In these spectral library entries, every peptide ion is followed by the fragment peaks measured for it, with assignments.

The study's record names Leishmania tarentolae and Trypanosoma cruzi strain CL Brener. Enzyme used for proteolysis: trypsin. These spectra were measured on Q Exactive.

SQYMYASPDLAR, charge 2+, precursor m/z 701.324
216.099[100%] (b2)
892.457[75%] (y8)
729.398[59%] (y7)
210.026[49%]
1023.487[48%] (y9)
178.054[43%]
381.802[40%]
1186.551[38%] (y10)
895.489[36%]
379.163[33%] (b3)
336.805[31%]
426.799[28%]
658.356[26%] (y6)
318.794[26%]
363.792[26%]
265.961[25%]
295.108[17%]
239.097[16%]
359.951[14%]
453.735[14%]
489.808[12%]
571.331[11%] (y5)
105.067[11%]
408.789[11%]
267.118[11%]
1131.499[10%]
175.120[10%] (y1)
611.970[10%]
469.726[9%]
484.254[9%]
219.114[9%]
359.245[8%] (y3)
167.056[8%]
199.072[8%] (b2-NH3)
181.062[8%]
147.115[8%]
Assignment confidence: high, 99%

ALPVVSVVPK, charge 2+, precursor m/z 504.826
103.040[100%]
412.768[19%] (y8++)
147.066[19%]
244.167[14%] (y2)
70.066[13%] (imm(P))
157.135[12%] (a2)
133.087[12%]
235.119[11%]
169.134[10%]
89.061[10%]
197.129[10%]
628.404[10%] (y6)
71.087[8%]
103.076[8%]
191.093[8%]
147.102[7%]
207.124[7%]
86.097[6%] (imm(L/I))
87.045[6%]
105.034[5%]
299.063[5%]
177.113[5%]
131.071[5%]
265.961[5%]
418.997[5%]
163.097[5%]
336.805[4%]
85.102[4%]
210.026[4%]
167.056[4%]
383.230[4%] (int PVVS)
205.958[4%]
185.129[4%] (b2)
529.339[3%] (y5)
318.794[3%]
824.522[3%] (y8)
167.020[3%]
301.060[3%]
85.012[3%]
464.290[3%]
727.483[2%] (y7)
129.103[2%] (y1-H2O)
84.082[2%] (imm(K-NH3))
581.369[2%] (int PVVSVV)
482.303[2%] (int PVVSV)
175.098[2%]
296.198[2%] (int PVV)
441.236[2%]
119.071[2%]
487.239[2%]
178.054[1%]
220.928[1%]
414.836[1%]
334.811[1%]
91.058[1%]
72.082[1%] (imm(V))
279.147[1%]
346.977[1%]
121.087[1%]
111.117[1%]
123.045[1%]
92.017[1%]
130.066[1%]
160.043[1%]
Assignment confidence: high, 99%